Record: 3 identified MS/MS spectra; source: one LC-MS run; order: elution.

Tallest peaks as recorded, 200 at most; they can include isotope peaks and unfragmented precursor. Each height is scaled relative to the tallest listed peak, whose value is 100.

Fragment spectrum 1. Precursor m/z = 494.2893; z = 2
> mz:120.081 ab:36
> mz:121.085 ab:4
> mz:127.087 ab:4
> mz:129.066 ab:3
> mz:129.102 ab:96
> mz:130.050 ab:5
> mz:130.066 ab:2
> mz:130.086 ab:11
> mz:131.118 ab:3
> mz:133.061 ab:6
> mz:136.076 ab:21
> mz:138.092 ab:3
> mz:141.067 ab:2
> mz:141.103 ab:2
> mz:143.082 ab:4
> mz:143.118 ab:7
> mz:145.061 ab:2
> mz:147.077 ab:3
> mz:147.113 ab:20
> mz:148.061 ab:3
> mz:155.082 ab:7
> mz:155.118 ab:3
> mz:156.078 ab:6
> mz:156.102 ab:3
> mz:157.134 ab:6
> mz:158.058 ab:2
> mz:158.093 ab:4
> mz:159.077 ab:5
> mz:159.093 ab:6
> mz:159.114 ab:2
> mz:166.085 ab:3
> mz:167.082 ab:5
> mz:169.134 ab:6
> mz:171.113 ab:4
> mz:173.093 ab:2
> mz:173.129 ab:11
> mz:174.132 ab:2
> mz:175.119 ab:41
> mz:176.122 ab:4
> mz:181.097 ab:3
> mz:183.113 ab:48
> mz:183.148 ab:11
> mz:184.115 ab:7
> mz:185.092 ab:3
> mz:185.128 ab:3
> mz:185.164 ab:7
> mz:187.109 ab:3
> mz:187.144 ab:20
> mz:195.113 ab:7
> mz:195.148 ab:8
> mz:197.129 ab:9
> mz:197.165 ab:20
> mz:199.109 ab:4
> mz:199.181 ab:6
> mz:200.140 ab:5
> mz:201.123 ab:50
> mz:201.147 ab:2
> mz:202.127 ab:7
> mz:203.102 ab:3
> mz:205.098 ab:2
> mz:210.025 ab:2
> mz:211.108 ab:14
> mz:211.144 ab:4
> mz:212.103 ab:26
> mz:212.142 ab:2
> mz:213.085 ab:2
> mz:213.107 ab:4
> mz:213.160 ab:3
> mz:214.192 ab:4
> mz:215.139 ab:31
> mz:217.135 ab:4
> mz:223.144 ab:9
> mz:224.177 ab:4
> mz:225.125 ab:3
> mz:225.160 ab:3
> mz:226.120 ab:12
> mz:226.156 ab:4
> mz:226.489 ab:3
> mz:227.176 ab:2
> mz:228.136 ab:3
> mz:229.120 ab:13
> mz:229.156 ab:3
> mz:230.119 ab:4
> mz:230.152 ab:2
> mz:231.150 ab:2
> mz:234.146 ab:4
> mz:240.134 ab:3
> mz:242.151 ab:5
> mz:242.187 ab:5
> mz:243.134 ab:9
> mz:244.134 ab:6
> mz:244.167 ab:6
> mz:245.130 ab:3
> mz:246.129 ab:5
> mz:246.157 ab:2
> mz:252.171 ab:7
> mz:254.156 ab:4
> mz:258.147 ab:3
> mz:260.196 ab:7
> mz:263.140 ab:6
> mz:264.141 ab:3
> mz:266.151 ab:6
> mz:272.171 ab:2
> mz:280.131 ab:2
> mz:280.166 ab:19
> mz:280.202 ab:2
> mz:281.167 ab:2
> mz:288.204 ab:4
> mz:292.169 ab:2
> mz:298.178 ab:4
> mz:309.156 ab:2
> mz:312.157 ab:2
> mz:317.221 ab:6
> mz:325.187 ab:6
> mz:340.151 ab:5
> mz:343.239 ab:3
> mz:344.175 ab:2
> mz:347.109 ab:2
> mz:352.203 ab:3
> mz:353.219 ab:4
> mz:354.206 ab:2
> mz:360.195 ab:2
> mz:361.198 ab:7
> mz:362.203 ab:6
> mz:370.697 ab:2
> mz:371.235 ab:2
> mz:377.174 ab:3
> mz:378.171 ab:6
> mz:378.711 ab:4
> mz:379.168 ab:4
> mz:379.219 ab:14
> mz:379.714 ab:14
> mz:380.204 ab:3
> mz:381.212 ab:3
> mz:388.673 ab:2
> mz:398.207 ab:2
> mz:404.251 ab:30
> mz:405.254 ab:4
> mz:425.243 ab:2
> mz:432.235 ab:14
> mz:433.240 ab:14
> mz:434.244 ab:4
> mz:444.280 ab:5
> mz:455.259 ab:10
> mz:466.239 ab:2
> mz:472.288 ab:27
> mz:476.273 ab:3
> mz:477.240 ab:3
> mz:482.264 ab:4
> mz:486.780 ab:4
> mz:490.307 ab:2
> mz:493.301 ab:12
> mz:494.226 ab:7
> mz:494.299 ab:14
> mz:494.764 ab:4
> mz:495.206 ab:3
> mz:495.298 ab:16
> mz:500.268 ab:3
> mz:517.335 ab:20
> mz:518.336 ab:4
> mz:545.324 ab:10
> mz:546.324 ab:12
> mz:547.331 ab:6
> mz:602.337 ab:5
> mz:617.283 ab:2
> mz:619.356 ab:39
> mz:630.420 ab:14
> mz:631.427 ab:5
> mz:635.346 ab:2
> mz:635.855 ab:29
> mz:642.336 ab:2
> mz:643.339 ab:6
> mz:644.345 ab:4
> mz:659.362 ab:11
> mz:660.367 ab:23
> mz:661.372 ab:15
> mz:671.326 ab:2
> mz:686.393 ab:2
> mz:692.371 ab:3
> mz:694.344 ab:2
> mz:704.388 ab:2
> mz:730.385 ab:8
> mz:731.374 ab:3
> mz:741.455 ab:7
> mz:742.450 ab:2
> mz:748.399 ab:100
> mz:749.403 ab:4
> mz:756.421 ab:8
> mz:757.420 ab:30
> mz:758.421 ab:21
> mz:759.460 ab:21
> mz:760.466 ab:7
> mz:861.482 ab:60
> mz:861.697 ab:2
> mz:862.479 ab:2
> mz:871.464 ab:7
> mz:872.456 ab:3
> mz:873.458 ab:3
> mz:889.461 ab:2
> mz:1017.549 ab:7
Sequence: EVELISGIK
Assignment confidence: 99%
Competing matches: -
Calculated monoisotopic mass: 986.5648 Da; Backbone bonds with an ion: 7 of 8; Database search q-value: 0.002; Order not shown by the fragments: E1-V2
Labelled peaks:
129.102  y1-H2O+
130.086  y1-NH3+
147.113  y1+
201.123  a2+
202.127  a2+ iso1
211.108  b2-H2O+
229.120  b2+
242.187  y2-H2O+
260.196  y2+
317.221  y3+
340.151  b3-H2O+
371.235  y7-H2O++
404.251  y4+
405.254  y4+ iso1
517.335  y5+
518.336  y5+ iso1
630.420  y6+
631.427  y6+ iso1
741.455  y7-H2O+
759.460  y7+
760.466  y7+ iso1

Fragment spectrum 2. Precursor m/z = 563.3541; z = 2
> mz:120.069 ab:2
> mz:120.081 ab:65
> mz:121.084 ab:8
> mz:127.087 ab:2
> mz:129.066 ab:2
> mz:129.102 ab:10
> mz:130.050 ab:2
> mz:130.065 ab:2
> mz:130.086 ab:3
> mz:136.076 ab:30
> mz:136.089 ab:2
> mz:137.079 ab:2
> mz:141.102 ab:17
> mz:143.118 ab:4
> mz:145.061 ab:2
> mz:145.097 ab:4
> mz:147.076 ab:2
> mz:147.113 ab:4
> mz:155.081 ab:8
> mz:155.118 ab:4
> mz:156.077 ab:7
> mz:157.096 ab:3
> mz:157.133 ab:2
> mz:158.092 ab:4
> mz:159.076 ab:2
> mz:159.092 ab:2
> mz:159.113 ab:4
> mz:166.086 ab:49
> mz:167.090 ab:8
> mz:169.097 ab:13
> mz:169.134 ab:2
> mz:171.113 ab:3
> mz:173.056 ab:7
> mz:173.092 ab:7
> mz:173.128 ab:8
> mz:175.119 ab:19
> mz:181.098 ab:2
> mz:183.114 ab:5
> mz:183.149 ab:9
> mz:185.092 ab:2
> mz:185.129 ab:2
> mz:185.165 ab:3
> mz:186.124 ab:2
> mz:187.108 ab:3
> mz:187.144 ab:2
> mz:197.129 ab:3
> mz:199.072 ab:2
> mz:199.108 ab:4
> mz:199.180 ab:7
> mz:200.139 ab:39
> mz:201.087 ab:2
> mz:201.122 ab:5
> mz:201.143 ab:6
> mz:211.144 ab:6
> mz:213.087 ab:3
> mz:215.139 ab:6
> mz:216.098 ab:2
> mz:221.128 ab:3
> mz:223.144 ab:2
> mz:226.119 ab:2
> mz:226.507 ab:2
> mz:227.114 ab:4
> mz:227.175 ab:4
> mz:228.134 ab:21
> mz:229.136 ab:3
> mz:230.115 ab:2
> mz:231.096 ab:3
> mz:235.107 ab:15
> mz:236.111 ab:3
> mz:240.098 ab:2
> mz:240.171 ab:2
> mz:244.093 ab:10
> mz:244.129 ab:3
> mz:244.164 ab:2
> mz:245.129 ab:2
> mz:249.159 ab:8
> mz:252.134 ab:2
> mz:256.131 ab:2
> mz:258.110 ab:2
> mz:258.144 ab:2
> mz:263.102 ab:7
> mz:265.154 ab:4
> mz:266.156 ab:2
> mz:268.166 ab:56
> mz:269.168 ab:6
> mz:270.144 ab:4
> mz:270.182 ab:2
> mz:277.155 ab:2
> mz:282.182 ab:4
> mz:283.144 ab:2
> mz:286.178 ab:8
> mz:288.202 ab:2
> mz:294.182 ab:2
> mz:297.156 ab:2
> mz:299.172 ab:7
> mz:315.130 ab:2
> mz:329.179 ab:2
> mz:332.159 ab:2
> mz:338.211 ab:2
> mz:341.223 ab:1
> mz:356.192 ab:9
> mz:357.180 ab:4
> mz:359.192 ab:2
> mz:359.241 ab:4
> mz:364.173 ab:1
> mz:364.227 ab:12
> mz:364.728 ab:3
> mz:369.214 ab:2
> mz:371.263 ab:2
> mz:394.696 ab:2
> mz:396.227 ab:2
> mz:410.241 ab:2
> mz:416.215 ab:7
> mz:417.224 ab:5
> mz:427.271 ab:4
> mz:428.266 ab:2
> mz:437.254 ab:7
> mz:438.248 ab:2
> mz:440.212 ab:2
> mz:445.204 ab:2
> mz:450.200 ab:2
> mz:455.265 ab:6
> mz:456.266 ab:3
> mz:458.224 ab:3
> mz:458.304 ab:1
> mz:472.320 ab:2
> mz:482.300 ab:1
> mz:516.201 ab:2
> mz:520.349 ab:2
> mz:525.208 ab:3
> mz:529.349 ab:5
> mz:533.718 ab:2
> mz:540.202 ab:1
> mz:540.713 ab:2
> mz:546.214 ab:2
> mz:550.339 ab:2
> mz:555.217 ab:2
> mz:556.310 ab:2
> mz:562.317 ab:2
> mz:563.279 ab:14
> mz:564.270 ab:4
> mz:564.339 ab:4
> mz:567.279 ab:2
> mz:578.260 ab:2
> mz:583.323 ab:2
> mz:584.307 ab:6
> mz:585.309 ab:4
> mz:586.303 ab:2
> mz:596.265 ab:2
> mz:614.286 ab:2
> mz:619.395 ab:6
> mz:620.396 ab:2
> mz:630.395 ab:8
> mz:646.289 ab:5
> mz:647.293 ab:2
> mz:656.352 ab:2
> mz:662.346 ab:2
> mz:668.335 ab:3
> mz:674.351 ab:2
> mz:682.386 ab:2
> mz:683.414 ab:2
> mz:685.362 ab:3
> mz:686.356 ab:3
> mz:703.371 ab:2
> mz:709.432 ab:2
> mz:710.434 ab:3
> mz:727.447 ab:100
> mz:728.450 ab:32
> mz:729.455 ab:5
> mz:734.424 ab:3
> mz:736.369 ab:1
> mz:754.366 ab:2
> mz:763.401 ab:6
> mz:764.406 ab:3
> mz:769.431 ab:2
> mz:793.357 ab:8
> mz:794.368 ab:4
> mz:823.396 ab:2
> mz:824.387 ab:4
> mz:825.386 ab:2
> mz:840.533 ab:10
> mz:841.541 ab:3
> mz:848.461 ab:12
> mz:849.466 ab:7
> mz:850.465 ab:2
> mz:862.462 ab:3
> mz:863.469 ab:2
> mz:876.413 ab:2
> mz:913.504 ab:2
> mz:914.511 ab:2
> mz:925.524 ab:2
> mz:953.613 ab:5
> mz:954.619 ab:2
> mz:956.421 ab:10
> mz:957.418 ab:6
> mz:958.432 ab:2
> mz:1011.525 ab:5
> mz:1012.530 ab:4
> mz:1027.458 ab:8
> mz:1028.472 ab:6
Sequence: ATLLPTAVLAR
Assignment confidence: 98%
Competing matches: -
Calculated monoisotopic mass: 1124.6917 Da; Backbone bonds with an ion: 8 of 10; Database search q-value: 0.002; Order not shown by the fragments: A1-T2, L9-A10
Labelled peaks:
145.097  a2+
155.081  b2-H2O+
158.092  y1-NH3+
173.092  b2+
175.119  y1+
252.134  int PTA-H2O
268.166  b3-H2O+
269.168  b3-H2O+ iso1
270.144  int PTA
286.178  b3+
359.241  y3+
364.227  y7++
364.728  y7++ iso1
369.214  int PTAV
458.304  y4+
482.300  int PTAVL
529.349  y5+
630.395  y6+
709.432  y7-H2O+
727.447  y7+
728.450  y7+ iso1
729.455  y7+ iso2
840.533  y8+
841.541  y8+ iso1
953.613  y9+
954.619  y9+ iso1

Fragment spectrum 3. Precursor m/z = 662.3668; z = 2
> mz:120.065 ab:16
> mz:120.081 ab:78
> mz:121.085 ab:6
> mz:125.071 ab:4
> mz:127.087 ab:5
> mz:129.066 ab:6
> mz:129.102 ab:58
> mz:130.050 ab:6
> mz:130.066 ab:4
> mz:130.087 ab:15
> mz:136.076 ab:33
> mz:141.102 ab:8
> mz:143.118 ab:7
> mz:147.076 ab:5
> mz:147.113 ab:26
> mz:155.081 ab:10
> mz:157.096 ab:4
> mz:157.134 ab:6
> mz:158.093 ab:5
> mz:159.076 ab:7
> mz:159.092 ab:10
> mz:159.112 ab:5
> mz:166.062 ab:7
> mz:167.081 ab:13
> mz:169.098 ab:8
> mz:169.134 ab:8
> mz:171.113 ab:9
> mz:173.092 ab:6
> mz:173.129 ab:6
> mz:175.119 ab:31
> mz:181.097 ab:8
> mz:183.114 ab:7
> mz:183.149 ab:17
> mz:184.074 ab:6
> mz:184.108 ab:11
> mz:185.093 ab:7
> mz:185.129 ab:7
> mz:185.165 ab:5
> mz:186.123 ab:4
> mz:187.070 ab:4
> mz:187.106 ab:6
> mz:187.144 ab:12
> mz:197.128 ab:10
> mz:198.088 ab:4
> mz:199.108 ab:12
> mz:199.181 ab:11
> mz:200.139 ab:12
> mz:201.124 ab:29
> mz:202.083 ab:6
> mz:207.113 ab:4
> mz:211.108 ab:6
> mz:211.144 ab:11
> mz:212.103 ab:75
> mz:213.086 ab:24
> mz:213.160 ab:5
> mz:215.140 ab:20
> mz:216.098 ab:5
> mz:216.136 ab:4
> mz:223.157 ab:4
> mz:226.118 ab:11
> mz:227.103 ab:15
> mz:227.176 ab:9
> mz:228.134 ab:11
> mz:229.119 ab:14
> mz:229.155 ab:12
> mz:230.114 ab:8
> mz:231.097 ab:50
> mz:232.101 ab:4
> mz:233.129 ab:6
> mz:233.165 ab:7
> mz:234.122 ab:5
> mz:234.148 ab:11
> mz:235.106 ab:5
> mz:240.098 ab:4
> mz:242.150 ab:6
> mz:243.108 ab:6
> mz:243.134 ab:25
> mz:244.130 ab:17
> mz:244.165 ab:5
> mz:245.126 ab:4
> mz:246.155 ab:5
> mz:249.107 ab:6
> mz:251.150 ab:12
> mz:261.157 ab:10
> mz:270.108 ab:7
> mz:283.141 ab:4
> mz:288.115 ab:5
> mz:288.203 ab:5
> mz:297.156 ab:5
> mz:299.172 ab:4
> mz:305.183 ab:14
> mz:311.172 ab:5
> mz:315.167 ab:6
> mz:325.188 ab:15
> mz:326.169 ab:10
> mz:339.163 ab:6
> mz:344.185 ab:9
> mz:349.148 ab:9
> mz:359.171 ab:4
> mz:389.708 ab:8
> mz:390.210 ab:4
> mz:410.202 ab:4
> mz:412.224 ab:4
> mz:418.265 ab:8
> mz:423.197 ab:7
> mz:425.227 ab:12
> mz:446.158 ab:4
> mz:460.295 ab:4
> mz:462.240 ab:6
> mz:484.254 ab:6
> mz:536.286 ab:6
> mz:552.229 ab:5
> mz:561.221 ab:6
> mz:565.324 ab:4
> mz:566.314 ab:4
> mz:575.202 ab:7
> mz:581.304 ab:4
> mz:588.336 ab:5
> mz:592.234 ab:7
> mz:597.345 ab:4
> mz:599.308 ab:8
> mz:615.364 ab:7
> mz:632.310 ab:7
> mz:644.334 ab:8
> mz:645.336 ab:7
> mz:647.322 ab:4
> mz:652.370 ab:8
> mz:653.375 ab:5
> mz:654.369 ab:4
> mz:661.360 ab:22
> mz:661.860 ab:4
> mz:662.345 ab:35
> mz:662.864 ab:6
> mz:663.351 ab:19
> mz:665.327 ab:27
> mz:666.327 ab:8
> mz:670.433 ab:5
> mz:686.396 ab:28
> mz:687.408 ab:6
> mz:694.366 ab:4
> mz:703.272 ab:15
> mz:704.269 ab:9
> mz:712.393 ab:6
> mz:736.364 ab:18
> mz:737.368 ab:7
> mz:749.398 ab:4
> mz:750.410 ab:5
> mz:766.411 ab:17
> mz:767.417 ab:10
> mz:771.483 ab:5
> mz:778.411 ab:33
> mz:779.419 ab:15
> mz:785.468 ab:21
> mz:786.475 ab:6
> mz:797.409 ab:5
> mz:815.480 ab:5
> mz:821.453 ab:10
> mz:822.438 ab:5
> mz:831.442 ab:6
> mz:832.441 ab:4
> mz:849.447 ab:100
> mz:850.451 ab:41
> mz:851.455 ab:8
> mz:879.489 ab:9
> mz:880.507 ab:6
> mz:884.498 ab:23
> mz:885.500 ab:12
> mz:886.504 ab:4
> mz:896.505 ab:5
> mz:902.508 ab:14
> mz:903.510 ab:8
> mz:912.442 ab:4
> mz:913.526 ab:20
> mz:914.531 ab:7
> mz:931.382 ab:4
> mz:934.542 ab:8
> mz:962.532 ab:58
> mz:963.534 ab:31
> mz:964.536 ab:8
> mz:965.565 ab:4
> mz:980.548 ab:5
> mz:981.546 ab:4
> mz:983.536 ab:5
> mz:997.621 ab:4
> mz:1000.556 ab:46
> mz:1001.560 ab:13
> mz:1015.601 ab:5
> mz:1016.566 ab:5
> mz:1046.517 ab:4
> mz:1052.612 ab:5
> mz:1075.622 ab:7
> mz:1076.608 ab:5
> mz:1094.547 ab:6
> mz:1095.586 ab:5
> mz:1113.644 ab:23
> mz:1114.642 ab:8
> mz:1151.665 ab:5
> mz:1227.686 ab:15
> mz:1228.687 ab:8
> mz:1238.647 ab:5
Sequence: IHGDLELALLET
Assignment confidence: 90%
Competing matches: -
Calculated monoisotopic mass: 1322.7082 Da; Backbone bonds with an ion: 9 of 11; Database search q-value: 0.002; Order not shown by the fragments: I1-H2, G3-D4
Labelled peaks:
120.065  y1+
223.157  a2+
231.097  y2-H2O+
232.101  y2-H2O+ iso1
249.107  y2+
251.150  b2+
344.185  y3-H2O+
389.708  b7++
390.210  b7++ iso1
423.197  b4+
425.227  b8++
536.286  b5+
665.327  b6+
666.327  b6+ iso1
750.410  a7+
778.411  b7+
779.419  b7+ iso1
821.453  a8+
831.442  b8-H2O+
832.441  b8-H2O+ iso1
849.447  b8+
850.451  b8+ iso1
851.455  b8+ iso2
934.542  a9+
962.532  b9+
963.534  b9+ iso1
964.536  b9+ iso2
1075.622  b10+

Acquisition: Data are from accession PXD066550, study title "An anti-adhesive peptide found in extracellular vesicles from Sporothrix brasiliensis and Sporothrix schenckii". Organism(s): Sporothrix sp. Digestion enzyme: trypsin. Run on Orbitrap Exploris 480, fragmented with HCD.